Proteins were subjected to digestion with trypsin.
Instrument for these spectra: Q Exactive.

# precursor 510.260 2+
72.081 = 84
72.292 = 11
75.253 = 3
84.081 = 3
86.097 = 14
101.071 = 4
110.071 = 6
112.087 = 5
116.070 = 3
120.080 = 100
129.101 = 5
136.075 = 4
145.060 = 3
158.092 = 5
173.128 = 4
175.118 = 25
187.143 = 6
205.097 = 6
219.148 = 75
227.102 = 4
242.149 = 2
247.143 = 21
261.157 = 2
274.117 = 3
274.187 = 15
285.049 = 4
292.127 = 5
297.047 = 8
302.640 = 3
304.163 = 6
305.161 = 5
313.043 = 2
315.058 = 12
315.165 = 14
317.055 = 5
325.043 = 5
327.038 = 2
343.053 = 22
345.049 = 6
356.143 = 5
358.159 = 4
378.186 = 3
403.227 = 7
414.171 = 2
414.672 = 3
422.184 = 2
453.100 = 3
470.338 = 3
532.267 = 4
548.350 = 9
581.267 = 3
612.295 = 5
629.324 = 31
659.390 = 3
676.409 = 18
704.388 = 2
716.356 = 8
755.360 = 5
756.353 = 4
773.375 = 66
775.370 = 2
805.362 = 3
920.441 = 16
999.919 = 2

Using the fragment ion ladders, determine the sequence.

The precursor at m/z 510.260, charge 2+, has a neutral mass of 1018.505 Da.

y-ion ladder, read starting at the C-terminus, from H2O plus a proton (19.018):
y1 175.118: +156.100 = R
y2 274.187: +99.069 = V
y3 403.227: +129.040 = E
y4 532.267: +129.040 = E
y5 629.324: +97.057 = P
y6 716.356: +87.032 = S
y7 773.375: +57.019 = G
y8 920.441: +147.066 = F
From the final y ion to the whole peptide (MH+): 99.07 = V

b ions read from the N-terminal end; the starting point is a proton (1.007):
b2 247.143: +246.136 = possibly F + V
b3 304.163: +57.020 = G

The spectrum matches VFGSPEEVR, whose calculated mass is 1018.508 Da.

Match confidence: very strong
Annotated peaks:
72.081	imm V
112.087	imm R-17
120.080	imm F
145.060	internal GS
158.092	y1-17
175.118	y1
205.097	internal FG
219.148	a2
227.102	internal PE
247.143	b2
274.117	internal FGS-18
274.187	y2
292.127	internal FGS
304.163	b3
315.165	y5^2
356.143	internal PEE
358.159	internal EEV
378.186	y7-18^2
403.227	y3
532.267	y4
612.295	y5-17
629.324	y5
716.356	y6
755.360	y7-18
756.353	y7-17
773.375	y7
920.441	y8